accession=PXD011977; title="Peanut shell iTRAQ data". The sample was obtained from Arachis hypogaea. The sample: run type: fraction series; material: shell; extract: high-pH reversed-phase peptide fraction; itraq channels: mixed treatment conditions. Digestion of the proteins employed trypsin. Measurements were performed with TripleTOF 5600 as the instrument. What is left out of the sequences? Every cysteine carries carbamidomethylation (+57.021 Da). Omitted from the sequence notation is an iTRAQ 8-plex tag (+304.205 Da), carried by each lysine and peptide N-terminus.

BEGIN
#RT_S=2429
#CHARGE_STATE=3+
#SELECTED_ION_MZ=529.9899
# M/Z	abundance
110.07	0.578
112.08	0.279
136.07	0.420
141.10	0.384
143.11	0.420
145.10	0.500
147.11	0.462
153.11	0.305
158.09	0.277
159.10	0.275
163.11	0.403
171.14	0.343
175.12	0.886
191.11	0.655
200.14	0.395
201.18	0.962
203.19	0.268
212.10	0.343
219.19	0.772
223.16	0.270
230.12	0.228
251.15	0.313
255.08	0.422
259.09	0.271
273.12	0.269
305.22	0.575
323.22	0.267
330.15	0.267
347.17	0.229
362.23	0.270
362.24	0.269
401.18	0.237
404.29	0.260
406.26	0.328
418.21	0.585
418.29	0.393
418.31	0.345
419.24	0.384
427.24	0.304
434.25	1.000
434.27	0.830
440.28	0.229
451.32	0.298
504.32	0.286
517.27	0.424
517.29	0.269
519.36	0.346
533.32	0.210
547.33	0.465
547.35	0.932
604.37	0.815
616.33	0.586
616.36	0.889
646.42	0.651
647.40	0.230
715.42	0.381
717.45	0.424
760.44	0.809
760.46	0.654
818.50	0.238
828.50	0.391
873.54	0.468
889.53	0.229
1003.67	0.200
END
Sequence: ELVNLVVVAGDR
ID confidence: secure, 99%
Alternatives: n/a
Modifications: only the fixed ones; Chemical formula: C63[13C]7H122N19[15N]O21; Calculated monoisotopic mass: 1586.9299 Da; Error: +11.3 ppm; Cleavages seen: 9 of 11; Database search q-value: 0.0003; Measured neutral mass: 1586.948 Da; Residues whose order the peaks leave open: V3-N4, G10-D11
Fragment ions:
* 175.12 = y1
* 273.12 = y2-NH3
* 347.17 = y3
* 401.18 = y4-NH3
* 406.26 = a1
* 418.21 = y4
* 434.25 = b1
* 517.27 = y5
* 547.35 = b2
* 616.33 = y6
* 715.42 = y7
* 760.44 = b4
* 828.50 = y8
* 873.54 = b5